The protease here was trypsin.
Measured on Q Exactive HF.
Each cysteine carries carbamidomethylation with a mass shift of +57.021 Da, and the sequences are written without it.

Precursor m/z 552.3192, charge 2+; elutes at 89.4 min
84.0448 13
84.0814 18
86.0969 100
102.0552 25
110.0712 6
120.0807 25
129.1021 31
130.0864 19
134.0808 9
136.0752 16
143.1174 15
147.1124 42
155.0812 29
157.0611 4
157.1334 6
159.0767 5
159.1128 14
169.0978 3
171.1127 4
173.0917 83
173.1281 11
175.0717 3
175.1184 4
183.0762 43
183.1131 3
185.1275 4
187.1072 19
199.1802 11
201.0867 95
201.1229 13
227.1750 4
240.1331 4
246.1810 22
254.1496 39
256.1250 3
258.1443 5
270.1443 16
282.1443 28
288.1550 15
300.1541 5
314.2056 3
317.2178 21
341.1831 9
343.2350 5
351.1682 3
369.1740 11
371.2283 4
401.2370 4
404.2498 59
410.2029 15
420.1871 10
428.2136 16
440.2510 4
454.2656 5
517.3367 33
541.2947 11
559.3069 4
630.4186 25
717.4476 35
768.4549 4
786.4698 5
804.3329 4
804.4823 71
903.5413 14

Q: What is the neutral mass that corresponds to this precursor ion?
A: Evaluating 2 × (m/z − 1.00728) gives 1102.624 Da.

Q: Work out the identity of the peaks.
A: y1 +K at 147.11, y2 +V at 246.18, y3 +A at 317.22, y4 +S at 404.25, y5 +I at 517.34, y6 +L at 630.42, y7 +S at 717.45, y8 +S at 804.48, y9 +V at 903.54, b2 +EA at 201.09, b3 +V at 300.15, y1-H2O at 129.10, y1-NH3 at 130.09, y8-H2O at 786.47, b2-H2O at 183.08, b3-H2O at 282.14, b4-H2O at 369.17, a1 at 102.06, a2 at 173.09, int AV-CO at 143.12, int SS-H2O at 157.06, int SA at 159.08, int VS-CO at 159.11, int VS-H2O at 169.10, int AV at 171.11, int SL-CO at 173.13, int SS at 175.07, int SL-H2O at 183.11, int VS at 187.11, int LI-CO at 199.18, int SL at 201.12, int LI at 227.18, int AVS-H2O at 240.13, int AVS at 258.14, int SSL-H2O at 270.14, int SSL at 288.16, int SLI at 314.21, int ISAV at 371.23, int SSLI at 401.24, immonium E-H2O at 84.04, immonium K-NH3 at 84.08, immonium L/I at 86.10

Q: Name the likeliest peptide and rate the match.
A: EAVSSLISAVK
Chance of being right: 99%

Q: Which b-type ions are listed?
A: b2 and b3.

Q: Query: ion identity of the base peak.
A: m/z 86.0969 corresponds to immonium L/I, i.e. the immonium ion of leucine or isoleucine.

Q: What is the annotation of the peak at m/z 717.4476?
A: The peak at m/z 717.4476 is the ion y7, which here means the last 7 residues (SLISAVK), charge 1+.